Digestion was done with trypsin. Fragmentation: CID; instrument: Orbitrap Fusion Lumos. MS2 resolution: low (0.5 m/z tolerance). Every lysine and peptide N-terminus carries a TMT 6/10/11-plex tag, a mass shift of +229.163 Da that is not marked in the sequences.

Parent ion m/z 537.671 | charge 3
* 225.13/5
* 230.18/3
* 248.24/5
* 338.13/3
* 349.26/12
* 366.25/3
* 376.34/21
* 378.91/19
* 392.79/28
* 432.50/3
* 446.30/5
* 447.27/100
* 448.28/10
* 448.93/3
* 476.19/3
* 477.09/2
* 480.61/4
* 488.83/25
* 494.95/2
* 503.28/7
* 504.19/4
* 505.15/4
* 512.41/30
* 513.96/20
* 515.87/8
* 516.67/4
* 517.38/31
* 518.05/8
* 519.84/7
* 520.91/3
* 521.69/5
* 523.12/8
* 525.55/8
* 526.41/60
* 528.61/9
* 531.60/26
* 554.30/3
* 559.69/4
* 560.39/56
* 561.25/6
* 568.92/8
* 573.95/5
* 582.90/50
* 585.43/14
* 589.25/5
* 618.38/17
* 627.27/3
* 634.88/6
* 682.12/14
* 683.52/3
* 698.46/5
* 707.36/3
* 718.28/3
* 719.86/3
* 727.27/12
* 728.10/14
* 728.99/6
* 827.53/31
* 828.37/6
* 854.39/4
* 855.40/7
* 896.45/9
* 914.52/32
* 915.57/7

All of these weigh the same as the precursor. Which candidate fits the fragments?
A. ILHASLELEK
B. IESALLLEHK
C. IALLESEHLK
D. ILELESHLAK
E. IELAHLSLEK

D
Ion types: b and y; matched: 6 for A, 5 for B, 3 for C, 14 for D and 7 for E.

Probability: 99%
What each peak is: 349.26: y4^2 | 376.34: y1 | 392.79: y5^2 | 447.27: y2 | 448.28: y2 13C | 513.96: y7^2 | 517.38: b7-H2O^2 | 526.41: b7^2 | 531.60: p-H2O^3 | 560.39: y3 | 561.25: y3 13C | 582.90: b8^2 | 585.43: b3 | 618.38: b9^2 | 634.88: y9^2 | 698.46: b4 | 827.53: b5 | 828.37: b5 13C | 896.45: b6-H2O or y6-NH3 | 914.52: b6 | 915.57: b6 13C